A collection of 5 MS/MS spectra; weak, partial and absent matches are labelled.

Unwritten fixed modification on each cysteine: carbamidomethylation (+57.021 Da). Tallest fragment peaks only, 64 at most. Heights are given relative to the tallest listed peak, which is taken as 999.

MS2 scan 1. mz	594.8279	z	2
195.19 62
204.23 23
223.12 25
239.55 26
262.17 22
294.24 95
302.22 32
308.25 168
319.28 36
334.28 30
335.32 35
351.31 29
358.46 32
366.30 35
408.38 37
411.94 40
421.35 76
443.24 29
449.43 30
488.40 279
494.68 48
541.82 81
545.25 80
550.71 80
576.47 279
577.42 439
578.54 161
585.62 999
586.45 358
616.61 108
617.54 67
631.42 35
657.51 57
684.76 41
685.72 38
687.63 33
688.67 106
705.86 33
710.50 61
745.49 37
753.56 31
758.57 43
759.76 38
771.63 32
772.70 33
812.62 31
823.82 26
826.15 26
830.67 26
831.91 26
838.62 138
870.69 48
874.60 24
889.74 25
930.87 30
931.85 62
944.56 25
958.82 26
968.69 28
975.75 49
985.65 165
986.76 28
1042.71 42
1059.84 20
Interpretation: VNHGHILVDGK
Probability: 99%
Fragment matches:
585.62 → parent-H2O^2
488.40 → y9^2
985.65 → b9
838.62 → y8
975.75 → y9
870.69 → b8
1042.71 → b10
408.38 → b4
319.28 → y3
302.22 → y3-NH3
771.63 → b7
753.56 → b7-H2O
334.28 → b3-NH3
351.31 → b3
986.76 → b9 iso1
968.69 → b9-NH3
204.23 → y2

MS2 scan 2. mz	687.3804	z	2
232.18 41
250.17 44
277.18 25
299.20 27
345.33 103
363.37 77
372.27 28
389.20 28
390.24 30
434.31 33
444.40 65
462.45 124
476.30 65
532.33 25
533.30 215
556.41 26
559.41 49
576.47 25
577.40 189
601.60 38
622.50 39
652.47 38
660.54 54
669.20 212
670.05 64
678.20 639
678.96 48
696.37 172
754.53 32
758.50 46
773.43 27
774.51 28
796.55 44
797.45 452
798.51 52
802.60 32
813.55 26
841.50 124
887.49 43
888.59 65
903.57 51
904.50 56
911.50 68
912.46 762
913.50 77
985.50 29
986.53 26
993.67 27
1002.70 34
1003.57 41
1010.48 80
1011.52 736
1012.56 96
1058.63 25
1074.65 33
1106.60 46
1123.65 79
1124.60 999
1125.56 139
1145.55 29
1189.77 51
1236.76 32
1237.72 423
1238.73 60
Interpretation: K(+8.01)IIVDTYGGYAR(+10.01)
Probability: 99%
Fragment matches:
1124.60 → y10
912.46 → y8
1011.52 → y9
678.20 → parent-H2O^2
797.45 → y7
1237.72 → y11
533.30 → y5
577.40 → b5
696.37 → y6
1125.56 → y10 iso1
462.45 → b4
841.50 → b7
345.33 → b3-H2O
1012.56 → y9 iso1
363.37 → b3
913.50 → y8 iso1
476.30 → y4
444.40 → b4-H2O
1238.73 → y11 iso1
660.54 → b6-H2O
798.51 → y7 iso1
1189.77 → b11
559.41 → b5-H2O
1106.60 → y10-H2O
250.17 → b2
232.18 → b2-H2O
434.31 → a4
813.55 → a7

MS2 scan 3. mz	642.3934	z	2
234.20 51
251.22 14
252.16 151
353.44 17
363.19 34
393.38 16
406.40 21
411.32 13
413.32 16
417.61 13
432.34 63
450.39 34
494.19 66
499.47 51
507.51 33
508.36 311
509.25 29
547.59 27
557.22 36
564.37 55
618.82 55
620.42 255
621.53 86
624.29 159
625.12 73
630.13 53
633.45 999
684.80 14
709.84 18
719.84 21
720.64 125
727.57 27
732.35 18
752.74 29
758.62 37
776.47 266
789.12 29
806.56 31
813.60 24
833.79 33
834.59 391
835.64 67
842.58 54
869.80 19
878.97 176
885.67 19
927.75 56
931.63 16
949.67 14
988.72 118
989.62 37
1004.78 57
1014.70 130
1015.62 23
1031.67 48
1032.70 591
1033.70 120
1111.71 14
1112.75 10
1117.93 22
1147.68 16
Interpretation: R(+10.01)LIDIVNPTPK(+8.01)
Probability: 99%
Fragment matches:
633.45 → parent-H2O^2
1032.70 → b9
834.59 → b7
508.36 → b4
776.47 → y7
252.16 → y2
1014.70 → b9-H2O
720.64 → b6
1033.70 → b9 iso1
835.64 → b7 iso1
432.34 → y4-H2O
564.37 → y5
234.20 → y2-H2O
758.62 → y7-H2O
450.39 → y4
806.56 → a7
509.25 → b4 iso1
1117.93 → y10
931.63 → b8

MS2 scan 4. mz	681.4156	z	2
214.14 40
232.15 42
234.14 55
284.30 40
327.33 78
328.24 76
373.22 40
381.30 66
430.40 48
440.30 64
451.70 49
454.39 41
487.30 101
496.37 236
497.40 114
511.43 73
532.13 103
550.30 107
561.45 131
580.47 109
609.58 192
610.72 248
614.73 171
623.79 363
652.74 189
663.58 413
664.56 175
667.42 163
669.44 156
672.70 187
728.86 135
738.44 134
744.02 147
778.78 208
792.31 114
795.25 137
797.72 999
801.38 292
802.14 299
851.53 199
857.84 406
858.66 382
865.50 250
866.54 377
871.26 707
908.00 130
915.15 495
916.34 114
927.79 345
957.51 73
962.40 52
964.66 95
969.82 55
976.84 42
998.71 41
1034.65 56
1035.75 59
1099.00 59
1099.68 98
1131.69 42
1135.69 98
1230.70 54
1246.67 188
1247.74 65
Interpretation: AAAALILAGLVADGK(+8.01)
Probability: 75%
Fragment matches:
865.50 → b10
610.72 → y13^2 or y6
851.53 → y9
672.70 → parent-H2O^2
667.42 → y7
738.44 → y8
964.66 → y10 or b11
327.33 → y3
511.43 → b6
1035.75 → b12
1131.69 → y12-NH3
214.14 → b3

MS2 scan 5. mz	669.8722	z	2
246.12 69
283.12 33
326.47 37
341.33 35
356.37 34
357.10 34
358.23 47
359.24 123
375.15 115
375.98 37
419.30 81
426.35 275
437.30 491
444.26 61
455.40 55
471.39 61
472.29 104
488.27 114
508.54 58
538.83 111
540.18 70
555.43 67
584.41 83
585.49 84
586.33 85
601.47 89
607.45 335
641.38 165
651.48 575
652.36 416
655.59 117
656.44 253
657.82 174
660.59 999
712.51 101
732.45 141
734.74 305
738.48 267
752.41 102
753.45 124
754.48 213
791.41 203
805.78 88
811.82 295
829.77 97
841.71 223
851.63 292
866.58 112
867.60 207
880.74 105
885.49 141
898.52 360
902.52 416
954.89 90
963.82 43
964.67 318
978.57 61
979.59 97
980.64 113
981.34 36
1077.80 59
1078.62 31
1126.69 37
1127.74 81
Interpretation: M(+15.99)NIILMGLPGAGK(+8.01)
Probability: 90%
Not ruled out: MNIILM(+15.99)GLPGAGK(+8.01) (prob. 5%)
Same sequence; the site is what is uncertain.
Fragment matches under the best match:
660.59 → parent-H2O^2
437.30 → y5
902.52 → b8
607.45 → y7
964.67 → y10
851.63 → y9
426.35 → y9^2
738.48 → y8
885.49 → b8-NH3
732.45 → b6
375.15 → b3
488.27 → b4
601.47 → b5
584.41 → b5-NH3
1127.74 → b11
419.30 → y5-H2O
471.39 → b4-NH3
1077.80 → y11
358.23 → b3-NH3
375.98 → b3 iso1
357.10 → b3-H2O
283.12 → y3
1078.62 → y11 iso1

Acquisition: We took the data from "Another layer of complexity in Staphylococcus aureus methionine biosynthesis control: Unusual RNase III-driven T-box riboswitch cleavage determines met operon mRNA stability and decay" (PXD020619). The material is from Staphylococcus aureus subsp. aureus str. Newman. The peptides come from proteins digested with trypsin. Fragments were measured at unit resolution, so match them within 0.5 m/z.